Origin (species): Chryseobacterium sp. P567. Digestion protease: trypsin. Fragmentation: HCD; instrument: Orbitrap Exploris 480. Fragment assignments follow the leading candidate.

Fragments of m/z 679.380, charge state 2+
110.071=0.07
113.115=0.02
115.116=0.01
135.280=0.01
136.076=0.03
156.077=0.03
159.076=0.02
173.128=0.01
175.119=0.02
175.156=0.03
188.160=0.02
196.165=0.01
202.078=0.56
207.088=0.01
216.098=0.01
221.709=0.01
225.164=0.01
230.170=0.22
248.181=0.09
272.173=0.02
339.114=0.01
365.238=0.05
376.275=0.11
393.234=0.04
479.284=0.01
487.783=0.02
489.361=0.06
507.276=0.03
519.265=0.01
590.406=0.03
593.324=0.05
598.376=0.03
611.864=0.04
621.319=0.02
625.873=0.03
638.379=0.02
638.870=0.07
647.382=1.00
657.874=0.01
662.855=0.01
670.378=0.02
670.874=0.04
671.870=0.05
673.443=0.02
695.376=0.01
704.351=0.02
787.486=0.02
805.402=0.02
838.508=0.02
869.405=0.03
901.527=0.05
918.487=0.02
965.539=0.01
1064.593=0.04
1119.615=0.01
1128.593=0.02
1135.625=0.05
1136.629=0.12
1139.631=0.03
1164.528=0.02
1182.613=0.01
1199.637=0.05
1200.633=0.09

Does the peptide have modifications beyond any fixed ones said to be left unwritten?
Modified: yes (a TMT 6/10/11-plex tag on the N-terminus, oxidation on M4 and a TMT 6/10/11-plex tag on K7).

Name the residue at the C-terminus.
It is lysine (K).

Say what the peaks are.
376.275 (y1) | 489.361 (y2) | 590.406 (y3) | 965.539 (y6) | 393.234 (b1) | 507.276 (b2) | 621.319 (b3) | 869.405 (b5) | 673.443 (y4-CH4SO) | 787.486 (y5-CH4SO) | 901.527 (y6-CH4SO) | 805.402 (b5-CH4SO) | 918.487 (b6-CH4SO) | 365.238 (a1) | 479.284 (a2) | 593.324 (a3) | 647.382 (precursor-CH4SO 2+) | 670.378 (precursor-H2O 2+) | 670.874 (precursor-NH3 2+) | 136.076 (imm Y) | 230.170 (intact tag)

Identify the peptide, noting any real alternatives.
[+229.1629]-YNNM[+15.9949]TLK[+229.1629] (0.99)